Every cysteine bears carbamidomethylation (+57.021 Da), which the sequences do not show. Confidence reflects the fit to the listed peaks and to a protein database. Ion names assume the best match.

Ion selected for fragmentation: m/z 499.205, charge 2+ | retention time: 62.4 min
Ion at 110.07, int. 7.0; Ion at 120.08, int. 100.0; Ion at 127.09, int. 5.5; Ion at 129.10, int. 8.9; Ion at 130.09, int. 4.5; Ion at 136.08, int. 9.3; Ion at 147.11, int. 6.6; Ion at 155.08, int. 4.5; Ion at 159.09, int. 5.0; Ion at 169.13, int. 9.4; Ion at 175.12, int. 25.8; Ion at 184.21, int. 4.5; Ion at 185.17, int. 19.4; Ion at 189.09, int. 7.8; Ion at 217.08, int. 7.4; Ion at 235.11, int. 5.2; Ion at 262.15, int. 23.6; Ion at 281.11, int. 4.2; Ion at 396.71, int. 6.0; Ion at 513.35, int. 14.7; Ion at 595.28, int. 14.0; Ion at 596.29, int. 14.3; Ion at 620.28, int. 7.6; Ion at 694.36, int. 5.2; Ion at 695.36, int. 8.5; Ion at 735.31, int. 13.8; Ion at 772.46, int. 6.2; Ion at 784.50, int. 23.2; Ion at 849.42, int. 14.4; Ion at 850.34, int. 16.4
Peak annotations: 175.12 -> y(1), 262.15 -> y(2), 620.28 -> y(5), 735.31 -> y(6), 850.34 -> y(7), 235.11 -> a(2), 120.08 -> F immonium, 159.09 -> W immonium
Shortlist: {"FDDDWGSR": "confident, 99%"}
Mods: none | Explained intensity: 49% | Bond coverage: 5 of 7 | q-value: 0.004 | Observed mass: 996.395 Da | Order not fixed by the main ion series: D4-G6

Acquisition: The proteins underwent trypsin digestion. Measurements were performed with Q Exactive as the instrument.